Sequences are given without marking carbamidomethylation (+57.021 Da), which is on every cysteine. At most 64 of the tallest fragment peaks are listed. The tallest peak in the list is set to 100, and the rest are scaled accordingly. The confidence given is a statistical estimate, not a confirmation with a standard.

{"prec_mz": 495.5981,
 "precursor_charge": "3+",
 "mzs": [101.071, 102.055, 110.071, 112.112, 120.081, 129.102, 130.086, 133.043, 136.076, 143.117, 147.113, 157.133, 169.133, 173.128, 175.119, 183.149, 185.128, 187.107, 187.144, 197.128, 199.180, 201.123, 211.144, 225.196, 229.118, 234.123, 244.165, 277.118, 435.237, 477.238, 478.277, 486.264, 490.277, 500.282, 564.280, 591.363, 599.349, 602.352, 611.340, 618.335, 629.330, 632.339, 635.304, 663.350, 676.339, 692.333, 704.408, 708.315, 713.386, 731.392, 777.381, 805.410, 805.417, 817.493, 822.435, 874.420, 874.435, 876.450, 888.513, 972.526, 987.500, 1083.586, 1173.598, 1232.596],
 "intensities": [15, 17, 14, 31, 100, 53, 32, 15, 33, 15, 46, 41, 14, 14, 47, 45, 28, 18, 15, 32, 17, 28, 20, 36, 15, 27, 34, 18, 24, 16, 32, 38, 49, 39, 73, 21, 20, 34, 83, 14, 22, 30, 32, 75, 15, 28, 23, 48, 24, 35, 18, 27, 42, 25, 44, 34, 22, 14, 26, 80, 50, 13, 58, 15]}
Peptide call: [Delta:H(2)C(2)]-LLKDDPNVEM[Oxidation]IR
Confidence in the match: 0.75
Also possible: another sequence or form (prob. 0.25)
Observed mass: 1483.772 Da
Annotated peaks: 102.055: Imm-E, 112.112: a1, 175.119: y1, 225.196: a2, 435.237: y3, 500.282: y4-CH4SO, 564.280: y4, 599.349: y5-CH4SO, 611.340: b5, 663.350: y5, 805.410: b7-NH3, 822.435: b7, 1232.596: y10

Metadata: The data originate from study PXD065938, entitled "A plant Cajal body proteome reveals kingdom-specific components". The material is from Nicotiana benthamiana. Formaldehyde-fixed leaves; FANS then FAPS of CoilinA-GFP particles, ultracentrifugation; or TurboID biotin labelling with streptavidin enrichment. SDS-PAGE in-gel digestion, C18 StageTips; nanoLC-MS/MS on Exploris 480 (top20 HCD) or Q Exactive HF (top7). Sample conditions: material: leaf nuclear fractions and isolated Cajal bodies; extract: fluorescence-activated sorted nuclei and particles, crosslink reversed; method: label-free, Orbitrap Exploris 480, top20 HCD; pooled peak list. Proteolysis: trypsin. Fragment m/z values are singly charged equivalents where a charge could be assigned, and as recorded otherwise.